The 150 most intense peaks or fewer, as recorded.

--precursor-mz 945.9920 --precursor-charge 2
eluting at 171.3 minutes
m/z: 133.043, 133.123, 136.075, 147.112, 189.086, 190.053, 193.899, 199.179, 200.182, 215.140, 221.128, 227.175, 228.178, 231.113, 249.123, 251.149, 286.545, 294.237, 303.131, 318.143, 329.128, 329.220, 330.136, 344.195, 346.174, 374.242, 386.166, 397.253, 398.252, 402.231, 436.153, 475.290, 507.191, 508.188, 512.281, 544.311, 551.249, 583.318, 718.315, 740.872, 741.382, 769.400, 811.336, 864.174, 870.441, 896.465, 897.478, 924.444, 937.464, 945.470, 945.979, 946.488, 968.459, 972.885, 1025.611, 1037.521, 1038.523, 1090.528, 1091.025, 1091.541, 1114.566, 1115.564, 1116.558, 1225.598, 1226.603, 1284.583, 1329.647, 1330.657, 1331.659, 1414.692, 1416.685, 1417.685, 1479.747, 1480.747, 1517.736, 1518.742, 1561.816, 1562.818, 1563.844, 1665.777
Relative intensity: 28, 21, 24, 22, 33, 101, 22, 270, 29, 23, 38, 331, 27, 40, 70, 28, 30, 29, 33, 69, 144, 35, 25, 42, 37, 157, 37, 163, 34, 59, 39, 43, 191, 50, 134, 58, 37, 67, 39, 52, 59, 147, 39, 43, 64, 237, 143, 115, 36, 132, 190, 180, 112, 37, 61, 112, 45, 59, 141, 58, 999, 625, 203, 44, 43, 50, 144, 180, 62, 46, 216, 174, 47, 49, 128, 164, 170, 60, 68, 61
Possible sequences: {"LLFTSSQPFTWADHLK": "confident"}
Mods: none | Elemental formula: C90H131N21O24 | Error: +1.0 ppm | Backbone bonds with an ion: 11 of 15 | Measured neutral mass: 1889.969 Da
Fragment assignments: 147.112 -> y1, 189.086 -> TS internal, 199.179 -> a2, 200.182 -> a2 13C, 221.128 -> FT-CO internal, 227.175 -> b2, 228.178 -> b2 13C, 231.113 -> FT-H2O internal, 249.123 -> FT internal, 251.149 -> HL internal, 303.131 -> SSQ internal, 346.174 -> PFT internal, 374.242 -> b3, 397.253 -> y3, 398.252 -> y3 13C, 475.290 -> b4, 512.281 -> y4, 544.311 -> b5-H2O, 583.318 -> y5, 718.315 -> PFTWAD internal, 769.400 -> y6, 870.441 -> y7, 1114.566 -> y9, 1115.564 -> y9 13C, 1116.558 -> y9 13C2, 1225.598 -> y10-NH3, 1226.603 -> y10-NH3 13C, 1329.647 -> y11, 1330.657 -> y11 13C, 1331.659 -> y11 13C2, 1416.685 -> y12, 1417.685 -> y12 13C, 1517.736 -> y13, 1518.742 -> y13 13C

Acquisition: Sample source (organism): Homo sapiens. Conditions of this sample: strain: K562; treatment: none (nuclear proteome); extract: nuclear extract, FASP digest; method: label-free, SAX fractionation; fraction: SAX pH 5. The digestion used trypsin. Fragment ions were generated by HCD.